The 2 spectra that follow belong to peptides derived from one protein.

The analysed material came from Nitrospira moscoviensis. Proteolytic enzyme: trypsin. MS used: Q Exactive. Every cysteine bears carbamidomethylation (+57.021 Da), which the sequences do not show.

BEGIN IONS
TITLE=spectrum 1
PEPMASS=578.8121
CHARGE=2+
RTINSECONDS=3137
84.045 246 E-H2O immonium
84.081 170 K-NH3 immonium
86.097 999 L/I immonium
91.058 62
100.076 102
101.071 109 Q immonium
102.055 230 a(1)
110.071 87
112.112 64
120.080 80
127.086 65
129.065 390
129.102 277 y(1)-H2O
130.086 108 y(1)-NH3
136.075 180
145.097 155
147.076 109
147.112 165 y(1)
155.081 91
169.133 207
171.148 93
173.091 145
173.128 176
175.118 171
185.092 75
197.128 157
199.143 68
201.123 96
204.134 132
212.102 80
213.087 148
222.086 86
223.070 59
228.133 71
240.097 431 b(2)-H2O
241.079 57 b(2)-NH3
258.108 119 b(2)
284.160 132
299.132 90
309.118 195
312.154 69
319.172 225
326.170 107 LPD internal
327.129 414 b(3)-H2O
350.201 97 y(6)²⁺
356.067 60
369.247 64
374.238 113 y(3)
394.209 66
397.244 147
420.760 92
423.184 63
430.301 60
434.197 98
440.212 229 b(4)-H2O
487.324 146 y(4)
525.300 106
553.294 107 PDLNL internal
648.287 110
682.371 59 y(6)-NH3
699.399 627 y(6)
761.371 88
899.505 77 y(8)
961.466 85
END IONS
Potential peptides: {"EQSLPDLNLK": 0.99}

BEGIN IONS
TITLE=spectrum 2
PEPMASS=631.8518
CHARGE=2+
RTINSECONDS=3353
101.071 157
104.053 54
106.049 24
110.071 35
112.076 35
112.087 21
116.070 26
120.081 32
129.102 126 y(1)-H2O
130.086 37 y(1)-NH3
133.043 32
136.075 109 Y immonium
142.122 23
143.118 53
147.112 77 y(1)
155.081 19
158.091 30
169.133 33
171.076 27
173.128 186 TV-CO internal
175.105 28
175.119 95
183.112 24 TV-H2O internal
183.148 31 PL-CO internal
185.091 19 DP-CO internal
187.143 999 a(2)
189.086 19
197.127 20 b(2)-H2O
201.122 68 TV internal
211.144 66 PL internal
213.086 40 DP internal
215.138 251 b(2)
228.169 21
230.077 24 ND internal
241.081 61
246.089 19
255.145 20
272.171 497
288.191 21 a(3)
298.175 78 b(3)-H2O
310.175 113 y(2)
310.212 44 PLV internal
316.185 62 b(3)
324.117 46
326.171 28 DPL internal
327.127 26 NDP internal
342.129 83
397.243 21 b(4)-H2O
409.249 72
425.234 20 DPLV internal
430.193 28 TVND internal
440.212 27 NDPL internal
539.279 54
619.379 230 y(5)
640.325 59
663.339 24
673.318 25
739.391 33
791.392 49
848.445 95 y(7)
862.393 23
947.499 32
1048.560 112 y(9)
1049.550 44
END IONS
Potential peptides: {"TITVNDPLVYK": 0.99}

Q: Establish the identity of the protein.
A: Putative Cytochrome c biogenesis protein, ResB-like (NITMOv2_0705, A0A0K2G842).

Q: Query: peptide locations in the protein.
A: TITVNDPLVYK (264-274), EQSLPDLNLK (316-325).

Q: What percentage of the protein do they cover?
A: Coverage = 21/478 residues = 4%.